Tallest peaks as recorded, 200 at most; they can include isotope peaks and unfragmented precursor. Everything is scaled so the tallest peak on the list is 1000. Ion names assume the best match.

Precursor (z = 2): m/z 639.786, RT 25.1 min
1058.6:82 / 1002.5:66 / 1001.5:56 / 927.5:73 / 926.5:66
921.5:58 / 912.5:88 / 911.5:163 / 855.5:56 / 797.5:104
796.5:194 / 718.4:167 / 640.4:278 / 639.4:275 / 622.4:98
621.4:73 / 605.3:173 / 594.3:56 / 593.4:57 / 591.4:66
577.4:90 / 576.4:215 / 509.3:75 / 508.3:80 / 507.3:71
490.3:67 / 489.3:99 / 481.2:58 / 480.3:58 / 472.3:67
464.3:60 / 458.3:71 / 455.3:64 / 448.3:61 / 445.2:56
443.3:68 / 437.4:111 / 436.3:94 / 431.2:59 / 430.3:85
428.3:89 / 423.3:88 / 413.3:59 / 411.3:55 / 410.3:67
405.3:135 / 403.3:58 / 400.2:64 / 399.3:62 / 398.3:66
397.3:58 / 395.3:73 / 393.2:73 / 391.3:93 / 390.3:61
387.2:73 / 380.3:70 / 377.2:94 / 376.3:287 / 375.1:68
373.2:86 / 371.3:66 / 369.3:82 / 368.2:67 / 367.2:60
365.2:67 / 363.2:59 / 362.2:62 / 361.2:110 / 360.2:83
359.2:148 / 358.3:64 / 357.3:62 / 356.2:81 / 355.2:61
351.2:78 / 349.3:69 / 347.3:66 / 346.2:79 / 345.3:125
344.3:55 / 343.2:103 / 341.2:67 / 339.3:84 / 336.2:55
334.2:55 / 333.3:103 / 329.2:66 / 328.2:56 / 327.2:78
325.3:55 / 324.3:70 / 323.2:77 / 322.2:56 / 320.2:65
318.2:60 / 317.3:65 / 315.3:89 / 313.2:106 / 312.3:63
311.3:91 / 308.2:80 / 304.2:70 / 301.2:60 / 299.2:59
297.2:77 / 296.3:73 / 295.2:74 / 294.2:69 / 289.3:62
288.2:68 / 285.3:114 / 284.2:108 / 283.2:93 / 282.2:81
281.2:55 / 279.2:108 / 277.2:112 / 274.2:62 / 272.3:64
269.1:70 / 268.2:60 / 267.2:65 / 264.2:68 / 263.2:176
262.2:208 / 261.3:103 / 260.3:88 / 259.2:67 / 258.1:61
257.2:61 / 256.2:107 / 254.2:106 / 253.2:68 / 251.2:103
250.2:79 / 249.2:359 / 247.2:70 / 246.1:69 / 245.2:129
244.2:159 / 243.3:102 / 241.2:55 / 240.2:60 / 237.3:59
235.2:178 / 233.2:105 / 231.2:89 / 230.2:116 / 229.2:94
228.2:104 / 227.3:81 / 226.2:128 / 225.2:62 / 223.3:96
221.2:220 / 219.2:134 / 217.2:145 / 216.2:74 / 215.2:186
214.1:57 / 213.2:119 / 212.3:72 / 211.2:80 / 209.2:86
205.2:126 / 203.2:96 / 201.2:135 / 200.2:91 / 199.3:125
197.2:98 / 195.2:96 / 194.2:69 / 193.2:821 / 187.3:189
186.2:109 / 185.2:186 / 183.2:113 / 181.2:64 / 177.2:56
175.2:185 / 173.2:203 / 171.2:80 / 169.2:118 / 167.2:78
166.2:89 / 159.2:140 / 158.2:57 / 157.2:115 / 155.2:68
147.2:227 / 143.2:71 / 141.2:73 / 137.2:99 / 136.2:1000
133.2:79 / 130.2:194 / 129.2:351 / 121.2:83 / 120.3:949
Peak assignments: y1 = 147.2, y2 = 262.2, y3 = 376.3, y4 = 489.3, y5 = 576.4, y7 = 796.5, y8 = 911.5, y9 = 1058.6, b2 = 221.2, b3 = 368.2, y1-H2O = 129.2, y2-H2O = 244.2, y3-H2O = 358.3, y3-NH3 = 359.2, y4-NH3 = 472.3, b2-H2O = 203.2, a2 = 193.2, a4 = 455.3, immonium F = 120.3, immonium Y = 136.2, y3 isotope = 377.2, y5 isotope = 577.4, y7 isotope = 797.5, y8 isotope = 912.5
Peptide matches:
  GYFDGYSINDK (0.99)
Modified residues: none | Matched intensity: 27% | Cleavages seen: 8 of 10 | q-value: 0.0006 | Protein's organism: Apis mellifera | Neutral mass: 1277.557 Da | Peptide ends: one end was not made by the enzyme | Order not fixed by the main ion series: G1-Y2, G5-Y6

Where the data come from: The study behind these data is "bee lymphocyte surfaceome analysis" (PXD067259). The biological material was derived from Apis mellifera. Sample conditions: material: hemocytes; extract: cell-surface tryptic shaving peptides. The peptides come from proteins digested with trypsin. Mass spectrometer: Orbitrap Exploris 240. Fragmentation method: HCD. Fragment masses are of low resolution, good to about 0.5 m/z.